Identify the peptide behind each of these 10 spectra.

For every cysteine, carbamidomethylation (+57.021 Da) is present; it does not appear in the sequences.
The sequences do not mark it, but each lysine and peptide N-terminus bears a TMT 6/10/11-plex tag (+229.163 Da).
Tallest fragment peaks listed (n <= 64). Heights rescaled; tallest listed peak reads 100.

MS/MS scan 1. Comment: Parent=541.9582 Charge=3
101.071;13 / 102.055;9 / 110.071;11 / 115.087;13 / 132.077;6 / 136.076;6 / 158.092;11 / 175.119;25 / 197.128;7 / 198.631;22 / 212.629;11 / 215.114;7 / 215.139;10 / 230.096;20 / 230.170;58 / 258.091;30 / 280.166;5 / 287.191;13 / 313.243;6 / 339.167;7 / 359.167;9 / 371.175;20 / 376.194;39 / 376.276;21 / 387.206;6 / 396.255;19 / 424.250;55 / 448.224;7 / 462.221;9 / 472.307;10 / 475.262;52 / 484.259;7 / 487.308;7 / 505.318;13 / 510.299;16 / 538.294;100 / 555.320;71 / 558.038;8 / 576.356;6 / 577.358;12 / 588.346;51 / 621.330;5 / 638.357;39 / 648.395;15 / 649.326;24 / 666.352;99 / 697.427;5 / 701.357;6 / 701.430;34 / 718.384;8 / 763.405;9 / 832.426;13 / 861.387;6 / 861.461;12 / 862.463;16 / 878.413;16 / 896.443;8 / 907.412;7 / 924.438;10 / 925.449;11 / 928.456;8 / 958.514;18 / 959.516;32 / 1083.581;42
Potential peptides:
- GHNQPCLLVGSGR (confidence 0.99)
Fragment assignments: 101.071: Imm-Q; 110.071: Imm-H; 158.092: y1-17; 175.119: y1; 212.629: b2(2+); 215.114: y2-17; 230.096: PC-28 internal; 230.170: whole tag; 258.091: PC internal; 287.191: b1; 359.167: y4-17; 371.175: PCL internal; 376.194: y4; 387.206: CLL internal; 396.255: a2; 424.250: b2; 462.221: b6(2+); 475.262: y5; 484.259: PCLL internal; 510.299: a3; 538.294: b3; 588.346: y6; 638.357: a4; 649.326: b4-17; 666.352: b4; 701.430: y7; 763.405: b5; 861.461: y8; 958.514: y9

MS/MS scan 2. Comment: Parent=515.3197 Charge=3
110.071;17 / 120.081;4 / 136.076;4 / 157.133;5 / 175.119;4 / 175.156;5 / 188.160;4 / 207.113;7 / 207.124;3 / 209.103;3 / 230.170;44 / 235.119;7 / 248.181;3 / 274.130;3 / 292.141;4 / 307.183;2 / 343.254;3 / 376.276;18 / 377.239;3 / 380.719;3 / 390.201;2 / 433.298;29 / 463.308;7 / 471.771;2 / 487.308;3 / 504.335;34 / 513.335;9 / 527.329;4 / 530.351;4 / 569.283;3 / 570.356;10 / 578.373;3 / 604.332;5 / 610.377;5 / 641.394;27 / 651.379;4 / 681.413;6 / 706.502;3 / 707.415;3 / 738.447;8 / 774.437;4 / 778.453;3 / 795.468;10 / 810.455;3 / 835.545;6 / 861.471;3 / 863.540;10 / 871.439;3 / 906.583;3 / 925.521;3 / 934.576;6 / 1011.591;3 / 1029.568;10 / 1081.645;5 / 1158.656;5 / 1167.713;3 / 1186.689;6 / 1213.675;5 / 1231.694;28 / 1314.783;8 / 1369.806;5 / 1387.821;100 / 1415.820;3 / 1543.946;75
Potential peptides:
- FKEAFSK (confidence 0.90)
Fragment assignments: 120.081: Imm-F; 230.170: whole tag; 376.276: y1; 377.239: b1; 463.308: y2; 610.377: y3; 681.413: y4; 706.502: a2; 810.455: y5; 835.545: a3; 863.540: b3; 906.583: a4; 934.576: b4; 1081.645: b5; 1167.713: y6; 1543.946: parent

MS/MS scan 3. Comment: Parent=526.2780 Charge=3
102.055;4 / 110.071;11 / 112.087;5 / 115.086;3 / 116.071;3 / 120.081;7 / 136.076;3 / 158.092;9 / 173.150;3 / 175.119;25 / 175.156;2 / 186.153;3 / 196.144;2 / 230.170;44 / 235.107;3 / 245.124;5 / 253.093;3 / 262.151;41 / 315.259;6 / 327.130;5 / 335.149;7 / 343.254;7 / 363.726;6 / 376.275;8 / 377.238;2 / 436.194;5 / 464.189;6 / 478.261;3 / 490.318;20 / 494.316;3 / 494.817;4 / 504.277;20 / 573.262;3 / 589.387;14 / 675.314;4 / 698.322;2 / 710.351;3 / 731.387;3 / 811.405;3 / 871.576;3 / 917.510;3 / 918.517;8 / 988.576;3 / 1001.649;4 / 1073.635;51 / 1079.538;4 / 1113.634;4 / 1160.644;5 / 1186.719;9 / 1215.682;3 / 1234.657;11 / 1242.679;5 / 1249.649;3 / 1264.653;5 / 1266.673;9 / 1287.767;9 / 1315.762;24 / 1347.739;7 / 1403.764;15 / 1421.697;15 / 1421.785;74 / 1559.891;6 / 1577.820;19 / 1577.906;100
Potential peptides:
- FYSEKECR (confidence 0.90)
Fragment assignments: 102.055: Imm-E; 112.087: Imm-R-17; 120.081: Imm-F; 136.076: Imm-Y; 158.092: y1-17; 175.119: y1; 230.170: whole tag; 335.149: y2; 377.238: b1; 464.189: y3; 1113.634: b5; 1242.679: b6

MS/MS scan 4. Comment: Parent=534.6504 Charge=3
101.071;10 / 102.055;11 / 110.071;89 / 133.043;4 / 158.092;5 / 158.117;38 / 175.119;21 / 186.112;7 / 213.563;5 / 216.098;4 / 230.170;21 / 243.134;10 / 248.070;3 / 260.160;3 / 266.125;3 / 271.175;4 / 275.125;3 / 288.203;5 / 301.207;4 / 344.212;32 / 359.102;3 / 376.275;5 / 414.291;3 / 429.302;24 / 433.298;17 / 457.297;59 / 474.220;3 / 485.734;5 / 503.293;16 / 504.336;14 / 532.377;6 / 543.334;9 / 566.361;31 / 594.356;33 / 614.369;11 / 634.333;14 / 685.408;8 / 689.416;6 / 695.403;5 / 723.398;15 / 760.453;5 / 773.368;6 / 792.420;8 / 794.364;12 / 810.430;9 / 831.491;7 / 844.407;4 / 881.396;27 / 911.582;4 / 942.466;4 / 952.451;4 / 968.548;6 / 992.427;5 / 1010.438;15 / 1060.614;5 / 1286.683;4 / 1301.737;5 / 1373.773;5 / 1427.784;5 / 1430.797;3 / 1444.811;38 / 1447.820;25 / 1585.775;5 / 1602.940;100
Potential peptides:
- ALEAAQQEKR (confidence 0.90)
Fragment assignments: 101.071: Imm-Q; 102.055: Imm-E; 158.092: y1-17; 175.119: y1; 230.170: whole tag; 301.207: b1; 414.291: b2; 532.377: y2; 543.334: b3; 614.369: b4; 685.408: b5; 1301.737: y9

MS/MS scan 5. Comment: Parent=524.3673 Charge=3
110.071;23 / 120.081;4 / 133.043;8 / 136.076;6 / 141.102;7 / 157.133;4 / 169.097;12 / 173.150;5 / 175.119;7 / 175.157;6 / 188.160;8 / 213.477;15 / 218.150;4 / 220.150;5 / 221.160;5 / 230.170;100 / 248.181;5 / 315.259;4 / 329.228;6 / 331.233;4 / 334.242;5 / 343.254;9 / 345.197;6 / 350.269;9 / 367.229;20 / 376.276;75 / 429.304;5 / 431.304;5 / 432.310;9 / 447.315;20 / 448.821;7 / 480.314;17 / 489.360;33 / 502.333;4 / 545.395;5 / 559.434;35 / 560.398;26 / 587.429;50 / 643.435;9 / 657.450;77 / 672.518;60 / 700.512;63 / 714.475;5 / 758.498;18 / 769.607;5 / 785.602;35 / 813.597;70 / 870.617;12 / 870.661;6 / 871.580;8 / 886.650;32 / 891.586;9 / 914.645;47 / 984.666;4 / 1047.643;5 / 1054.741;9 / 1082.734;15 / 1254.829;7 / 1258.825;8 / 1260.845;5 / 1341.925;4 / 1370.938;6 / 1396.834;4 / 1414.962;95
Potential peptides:
- KILTPALK (confidence 0.99)
Fragment assignments: 141.102: PA-28 internal; 169.097: PA internal; 230.170: whole tag; 329.228: y4(2+); 376.276: y1; 448.821: b4-18(2+); 489.360: y2; 559.434: a1; 560.398: y3; 587.429: b1; 657.450: y4; 672.518: a2; 700.512: b2; 758.498: y5; 785.602: a3; 813.597: b3; 871.580: y6; 886.650: a4; 914.645: b4; 984.666: y7; 1054.741: a6; 1082.734: b6

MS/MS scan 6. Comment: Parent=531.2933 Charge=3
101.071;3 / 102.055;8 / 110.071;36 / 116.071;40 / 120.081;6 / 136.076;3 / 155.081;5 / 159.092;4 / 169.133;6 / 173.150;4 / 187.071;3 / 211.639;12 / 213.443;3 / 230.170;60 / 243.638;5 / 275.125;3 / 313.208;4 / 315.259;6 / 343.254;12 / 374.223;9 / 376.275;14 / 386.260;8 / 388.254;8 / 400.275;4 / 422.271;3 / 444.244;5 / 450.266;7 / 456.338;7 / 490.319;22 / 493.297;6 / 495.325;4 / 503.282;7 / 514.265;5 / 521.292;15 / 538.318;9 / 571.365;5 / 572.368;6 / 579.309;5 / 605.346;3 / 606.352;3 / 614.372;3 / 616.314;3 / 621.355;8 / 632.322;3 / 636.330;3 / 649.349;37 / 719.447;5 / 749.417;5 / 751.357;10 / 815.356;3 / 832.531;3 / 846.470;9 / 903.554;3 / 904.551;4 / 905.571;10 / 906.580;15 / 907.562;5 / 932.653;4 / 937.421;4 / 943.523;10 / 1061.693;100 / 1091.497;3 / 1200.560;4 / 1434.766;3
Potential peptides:
- GSFQPPVCNK (confidence 0.99)
Fragment assignments: 101.071: Imm-Q; 120.081: Imm-F; 230.170: whole tag; 374.223: b2; 376.275: y1; 490.319: y2; 493.297: a3; 503.282: b3-18; 521.292: b3; 621.355: a4; 632.322: b4-17; 649.349: b4; 749.417: y4; 846.470: y5; 943.523: y6

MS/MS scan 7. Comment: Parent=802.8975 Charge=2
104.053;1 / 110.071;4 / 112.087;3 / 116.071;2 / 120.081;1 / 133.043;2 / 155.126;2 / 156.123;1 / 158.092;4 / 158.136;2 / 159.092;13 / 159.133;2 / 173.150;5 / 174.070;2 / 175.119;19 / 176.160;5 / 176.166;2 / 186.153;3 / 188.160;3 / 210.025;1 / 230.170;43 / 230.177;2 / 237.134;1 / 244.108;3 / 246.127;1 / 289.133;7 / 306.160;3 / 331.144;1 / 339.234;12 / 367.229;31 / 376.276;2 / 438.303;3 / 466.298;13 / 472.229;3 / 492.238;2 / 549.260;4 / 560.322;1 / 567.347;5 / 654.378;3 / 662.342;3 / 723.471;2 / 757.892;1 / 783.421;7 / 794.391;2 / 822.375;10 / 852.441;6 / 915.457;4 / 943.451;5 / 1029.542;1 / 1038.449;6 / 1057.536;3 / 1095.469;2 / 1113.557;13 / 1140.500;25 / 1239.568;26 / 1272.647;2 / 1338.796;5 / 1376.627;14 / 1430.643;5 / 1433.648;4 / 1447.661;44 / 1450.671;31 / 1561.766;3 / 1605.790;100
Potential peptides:
- HVTSECLGWMR (confidence 0.99)
Fragment assignments: 104.053: Imm-M; 110.071: Imm-H; 112.087: Imm-R-17; 133.043: Imm-C(cam); 158.092: y1-17; 159.092: Imm-W; 175.119: y1; 230.170: whole tag; 289.133: y2-17; 306.160: y2; 331.144: CLG internal; 339.234: a1; 367.229: b1; 438.303: a2; 466.298: b2; 472.229: b6(2+); 492.238: y3; 549.260: y4; 567.347: b3; 654.378: b4; 662.342: y5; 783.421: b5; 794.391: parent-17(2+); 822.375: y6; 915.457: a6; 943.451: b6; 1038.449: y8; 1113.557: b8

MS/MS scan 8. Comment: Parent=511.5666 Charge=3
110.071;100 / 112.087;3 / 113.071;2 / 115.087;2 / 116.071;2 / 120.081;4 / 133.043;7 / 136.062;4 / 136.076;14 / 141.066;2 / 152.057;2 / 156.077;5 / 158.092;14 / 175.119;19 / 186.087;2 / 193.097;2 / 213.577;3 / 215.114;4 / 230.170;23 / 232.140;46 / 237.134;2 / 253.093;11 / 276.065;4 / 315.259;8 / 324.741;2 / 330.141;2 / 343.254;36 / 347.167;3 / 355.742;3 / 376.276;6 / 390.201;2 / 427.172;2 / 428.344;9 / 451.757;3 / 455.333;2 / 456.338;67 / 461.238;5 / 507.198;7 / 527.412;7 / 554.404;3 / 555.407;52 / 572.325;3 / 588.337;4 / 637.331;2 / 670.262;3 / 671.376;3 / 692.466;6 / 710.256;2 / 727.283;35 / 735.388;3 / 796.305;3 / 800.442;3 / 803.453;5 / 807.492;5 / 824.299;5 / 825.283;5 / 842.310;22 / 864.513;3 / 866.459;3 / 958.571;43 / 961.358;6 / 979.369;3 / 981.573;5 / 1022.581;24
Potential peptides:
- CAM(+15.99)CQSIFDR (confidence 0.90)
Fragment assignments: 112.087: Imm-R-17; 120.081: Imm-F; 133.043: Imm-C(cam); 158.092: y1-17; 175.119: y1; 230.170: whole tag; 390.201: b1; 461.238: b2; 637.331: y5

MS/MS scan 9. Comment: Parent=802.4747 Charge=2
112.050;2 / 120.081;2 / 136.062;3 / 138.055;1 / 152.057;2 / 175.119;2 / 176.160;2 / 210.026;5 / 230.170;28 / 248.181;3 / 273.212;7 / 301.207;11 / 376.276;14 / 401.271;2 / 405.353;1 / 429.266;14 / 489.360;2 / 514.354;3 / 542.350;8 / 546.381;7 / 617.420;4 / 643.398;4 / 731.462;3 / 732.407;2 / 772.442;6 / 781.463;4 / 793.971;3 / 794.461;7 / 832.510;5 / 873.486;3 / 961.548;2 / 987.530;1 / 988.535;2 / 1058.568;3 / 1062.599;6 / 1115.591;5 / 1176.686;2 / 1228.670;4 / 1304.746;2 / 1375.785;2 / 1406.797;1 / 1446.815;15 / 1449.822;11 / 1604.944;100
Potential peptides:
- AQLTETNAGIK (confidence 0.99)
Fragment assignments: 230.170: whole tag; 273.212: a1; 301.207: b1; 376.276: y1; 401.271: a2; 429.266: b2; 489.360: y2; 514.354: a3; 542.350: b3; 546.381: y3; 617.420: y4; 643.398: b4; 731.462: y5; 772.442: b5; 832.510: y6; 873.486: b6; 961.548: y7; 987.530: b7; 1058.568: b8; 1062.599: y8; 1115.591: b9; 1228.670: b10

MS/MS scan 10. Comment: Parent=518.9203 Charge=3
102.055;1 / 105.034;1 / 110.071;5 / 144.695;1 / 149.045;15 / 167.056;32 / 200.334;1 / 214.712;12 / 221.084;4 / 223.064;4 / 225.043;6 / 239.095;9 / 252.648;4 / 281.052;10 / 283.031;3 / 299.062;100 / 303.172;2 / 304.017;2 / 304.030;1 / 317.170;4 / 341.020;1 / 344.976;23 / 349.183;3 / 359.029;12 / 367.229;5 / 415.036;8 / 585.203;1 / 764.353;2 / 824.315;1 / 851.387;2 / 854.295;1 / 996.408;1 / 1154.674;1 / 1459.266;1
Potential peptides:
- HHEASTQADSSR (confidence 0.90)
Fragment assignments: 102.055: Imm-E; 110.071: Imm-H; 252.648: b2(2+); 317.170: b3(2+); 349.183: y3; 367.229: b1; 764.353: y7; 851.387: y8

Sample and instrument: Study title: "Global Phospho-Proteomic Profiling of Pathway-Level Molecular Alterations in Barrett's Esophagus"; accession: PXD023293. Sample source (organism): Homo sapiens. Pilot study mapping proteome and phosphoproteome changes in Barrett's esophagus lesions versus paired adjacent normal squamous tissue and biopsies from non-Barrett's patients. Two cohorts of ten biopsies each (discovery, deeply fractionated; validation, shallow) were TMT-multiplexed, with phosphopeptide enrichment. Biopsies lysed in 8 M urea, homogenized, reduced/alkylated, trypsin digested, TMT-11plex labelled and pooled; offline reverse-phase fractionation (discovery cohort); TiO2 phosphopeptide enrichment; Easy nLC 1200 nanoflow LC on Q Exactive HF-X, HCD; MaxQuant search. Proteins were cut into peptides with trypsin. Acquired on Q Exactive HF-X. The software merged each recognised isotope cluster into one peak at charge 1.